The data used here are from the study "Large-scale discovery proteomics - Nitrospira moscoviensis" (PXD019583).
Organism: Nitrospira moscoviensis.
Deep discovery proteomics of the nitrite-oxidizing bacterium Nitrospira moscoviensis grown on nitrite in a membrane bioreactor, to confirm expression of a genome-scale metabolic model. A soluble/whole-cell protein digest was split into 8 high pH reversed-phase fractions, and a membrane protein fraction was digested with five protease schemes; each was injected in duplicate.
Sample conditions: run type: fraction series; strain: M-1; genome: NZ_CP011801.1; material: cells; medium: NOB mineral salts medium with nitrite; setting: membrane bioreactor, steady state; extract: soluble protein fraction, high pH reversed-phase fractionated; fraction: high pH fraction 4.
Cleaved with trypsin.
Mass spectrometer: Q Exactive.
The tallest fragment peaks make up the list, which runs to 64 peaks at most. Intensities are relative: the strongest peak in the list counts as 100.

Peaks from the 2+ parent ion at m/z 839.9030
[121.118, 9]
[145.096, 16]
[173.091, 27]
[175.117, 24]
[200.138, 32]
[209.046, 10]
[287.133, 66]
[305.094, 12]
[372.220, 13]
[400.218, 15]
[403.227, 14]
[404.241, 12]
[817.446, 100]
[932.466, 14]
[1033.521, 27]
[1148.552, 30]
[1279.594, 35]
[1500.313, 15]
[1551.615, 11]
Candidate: TANIMDTDPFAVLDR
Chance of being right: 99%
PTMs: none
Elemental formula: C72H115N19O25S
Mass error: -7.0 ppm
Bond coverage: 9 of 14
Organism: Nitrospira moscoviensis
Order not fixed by the main ion series: T1-A2, P9-V12, L13-D14
Peak assignments: y1 +R = 175.12; y3 +LD = 403.23; y7 = 817.45; y8 +D = 932.47; y9 +T = 1033.52; y10 +D = 1148.55; y11 +M = 1279.59; b2 +TA = 173.09; b3 +N = 287.13; b4 +I = 400.22; a2 = 145.10; a4 = 372.22